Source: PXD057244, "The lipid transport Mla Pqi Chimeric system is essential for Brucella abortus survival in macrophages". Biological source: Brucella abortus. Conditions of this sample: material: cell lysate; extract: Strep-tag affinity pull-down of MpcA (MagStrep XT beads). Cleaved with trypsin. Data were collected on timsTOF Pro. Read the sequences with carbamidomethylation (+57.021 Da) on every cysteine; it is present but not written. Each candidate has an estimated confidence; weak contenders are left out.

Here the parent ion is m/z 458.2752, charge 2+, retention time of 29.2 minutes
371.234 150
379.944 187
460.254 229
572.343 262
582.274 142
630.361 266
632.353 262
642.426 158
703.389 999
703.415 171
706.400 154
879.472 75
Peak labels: 371.234 = y(3)+ +PVR, 632.353 = y(5)+ +FN, 703.389 = y(6)+ +A
Interpretation: IVAFNPVR (90%)
Modified residues: none | Molecular formula: C43H70N12O10 | Monoisotopic mass: 914.5338 Da | Share of listed intensity explained: 46% | Backbone bonds with an ion: 3 of 7 | Protein match: Oxidoreductase, molybdopterin-binding, hypothetical (BruAb2_0314, Q579D7) | Species: Brucella abortus | Neutral mass: 914.536 Da